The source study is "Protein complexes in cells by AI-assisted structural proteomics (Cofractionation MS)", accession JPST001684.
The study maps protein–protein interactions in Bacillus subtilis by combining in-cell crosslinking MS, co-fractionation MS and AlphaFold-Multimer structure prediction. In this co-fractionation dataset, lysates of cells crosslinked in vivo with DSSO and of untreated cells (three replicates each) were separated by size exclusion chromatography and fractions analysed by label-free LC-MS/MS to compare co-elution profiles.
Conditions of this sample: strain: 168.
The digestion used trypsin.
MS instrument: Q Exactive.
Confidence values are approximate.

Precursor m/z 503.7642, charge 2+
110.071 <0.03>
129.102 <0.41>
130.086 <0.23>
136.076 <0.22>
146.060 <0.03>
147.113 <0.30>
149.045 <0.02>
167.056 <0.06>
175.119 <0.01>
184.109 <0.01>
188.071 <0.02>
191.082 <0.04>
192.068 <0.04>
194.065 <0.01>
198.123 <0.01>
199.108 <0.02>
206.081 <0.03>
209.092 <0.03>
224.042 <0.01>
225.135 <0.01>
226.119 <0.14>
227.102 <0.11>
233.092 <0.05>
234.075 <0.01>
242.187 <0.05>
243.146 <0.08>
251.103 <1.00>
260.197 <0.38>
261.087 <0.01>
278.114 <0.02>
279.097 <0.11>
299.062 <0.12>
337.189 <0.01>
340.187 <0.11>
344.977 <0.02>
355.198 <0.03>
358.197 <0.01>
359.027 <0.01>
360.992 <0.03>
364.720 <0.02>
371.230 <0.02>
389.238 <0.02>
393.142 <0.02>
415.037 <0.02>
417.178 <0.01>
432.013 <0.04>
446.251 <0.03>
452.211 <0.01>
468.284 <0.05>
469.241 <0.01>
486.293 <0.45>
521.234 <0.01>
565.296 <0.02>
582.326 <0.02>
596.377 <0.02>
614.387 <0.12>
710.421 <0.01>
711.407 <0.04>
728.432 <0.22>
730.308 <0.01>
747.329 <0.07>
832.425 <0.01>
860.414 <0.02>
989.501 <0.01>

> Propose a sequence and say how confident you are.
1. DYNKPELK	0.99

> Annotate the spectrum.
129.102 is y1-18, 130.086 is y1-17, 136.076 is imm Y, 147.113 is y1, 199.108 is internal PE-28, 209.092 is internal PE-18, 227.102 is internal PE, 242.187 is y2-18, 243.146 is internal NK, 251.103 is a2, 260.197 is y2, 261.087 is b2-18, 278.114 is internal YN, 279.097 is b2, 337.189 is internal KPE-18, 340.187 is internal PEL, 355.198 is internal KPE, 364.720 is y6^2, 371.230 is y3-18, 389.238 is y3, 393.142 is b3, 446.251 is y7^2, 468.284 is y4-18, 469.241 is internal NKPE, 486.293 is y4, 521.234 is b4, 596.377 is y5-18, 614.387 is y5, 710.421 is y6-18, 711.407 is y6-17, 728.432 is y6, 730.308 is b6-17, 747.329 is b6, 832.425 is a7, 860.414 is b7

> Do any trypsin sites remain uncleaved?
There are none.

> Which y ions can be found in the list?
y1, y2, y3, y4, y5, y6 and y7.